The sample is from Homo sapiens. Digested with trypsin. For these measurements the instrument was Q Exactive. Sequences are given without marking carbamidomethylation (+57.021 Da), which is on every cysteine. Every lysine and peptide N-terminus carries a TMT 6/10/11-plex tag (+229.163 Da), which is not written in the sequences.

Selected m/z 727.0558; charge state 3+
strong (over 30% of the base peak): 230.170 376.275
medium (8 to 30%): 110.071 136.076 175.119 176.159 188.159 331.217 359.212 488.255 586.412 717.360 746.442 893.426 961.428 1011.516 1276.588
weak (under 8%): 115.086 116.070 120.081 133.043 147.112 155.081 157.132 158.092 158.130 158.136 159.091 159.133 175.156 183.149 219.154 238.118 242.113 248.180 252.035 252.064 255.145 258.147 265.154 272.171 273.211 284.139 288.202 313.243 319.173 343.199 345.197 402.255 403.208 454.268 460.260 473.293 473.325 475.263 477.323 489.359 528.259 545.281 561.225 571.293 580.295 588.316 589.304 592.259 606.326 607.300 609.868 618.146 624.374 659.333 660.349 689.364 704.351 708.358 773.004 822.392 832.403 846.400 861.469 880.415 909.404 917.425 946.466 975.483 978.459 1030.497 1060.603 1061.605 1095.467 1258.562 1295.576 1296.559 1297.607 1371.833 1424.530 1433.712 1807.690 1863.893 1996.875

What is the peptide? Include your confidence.
EETQEDKDCPIK
Probability: 99%

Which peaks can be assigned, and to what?
133.04 -> imm C(cam) | 230.17 -> cleaved tag | 331.22 -> a1 | 359.21 -> b1 | 376.28 -> y1 | 460.26 -> a2 | 488.26 -> b2 | 489.36 -> y2 | 571.29 -> b3-H2O | 586.41 -> y3 | 588.32 -> int DKD | 589.30 -> b3 | 609.87 -> y6 2+ | 689.36 -> a4 | 708.36 -> b8-H2O 2+ | 717.36 -> b4 | 746.44 -> y4 | 846.40 -> b5 | 861.47 -> y5 | 961.43 -> b6 | 1433.71 -> b8

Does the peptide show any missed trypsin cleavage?
1 altogether: after K7.

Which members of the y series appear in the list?
y1, y2, y3, y4, y5 and y6.

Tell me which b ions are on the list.
b1, b2, b3, b4, b5, b6 and b8.